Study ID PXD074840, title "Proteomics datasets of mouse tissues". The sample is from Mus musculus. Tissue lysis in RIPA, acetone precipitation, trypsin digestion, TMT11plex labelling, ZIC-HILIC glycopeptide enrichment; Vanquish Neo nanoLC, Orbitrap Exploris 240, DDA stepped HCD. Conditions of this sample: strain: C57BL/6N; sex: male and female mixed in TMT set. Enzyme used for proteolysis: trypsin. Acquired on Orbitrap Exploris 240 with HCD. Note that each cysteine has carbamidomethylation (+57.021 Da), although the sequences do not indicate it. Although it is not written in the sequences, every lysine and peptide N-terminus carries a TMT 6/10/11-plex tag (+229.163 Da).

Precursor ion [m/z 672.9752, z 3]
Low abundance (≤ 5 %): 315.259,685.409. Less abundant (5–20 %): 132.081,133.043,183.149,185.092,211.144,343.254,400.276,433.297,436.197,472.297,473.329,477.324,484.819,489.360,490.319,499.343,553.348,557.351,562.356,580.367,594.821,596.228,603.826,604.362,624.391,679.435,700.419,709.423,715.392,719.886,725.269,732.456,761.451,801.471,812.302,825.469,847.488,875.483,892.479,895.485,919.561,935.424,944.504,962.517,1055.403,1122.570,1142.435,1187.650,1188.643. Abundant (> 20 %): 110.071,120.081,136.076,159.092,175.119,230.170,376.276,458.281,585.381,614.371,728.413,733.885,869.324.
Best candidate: LDVGNFSWGSECCTR
Confidence in the match: 0.99
Precursor error: +0.3 ppm; Matched intensity: 53%; Bonds covered: 13 of 14; Protein match: Small ribosomal subunit protein eS8 (Rps8, P62242); Residues: 60-74; Order taken from the database: C13-T14
Peaks accounted for:
- 175.119: y1 +R
- 436.197: y3 +CT
- 596.228: y4 +C
- 725.269: y5 +E
- 812.302: y6 +S
- 869.324: y7 +G
- 1055.403: y8 +W
- 1142.435: y9 +S
- 343.254: b1 +L
- 458.281: b2 +D
- 557.351: b3 +V
- 614.371: b4 +G
- 728.413: b5 +N
- 875.483: b6 +F
- 962.517: b7 +S
- 944.504: b7-H2O
- 315.259: a1
- 700.419: a5
- 847.488: a6
- 120.081: Imm-F
- 133.043: Imm-C(cam)
- 159.092: Imm-W
- 230.170: intact tag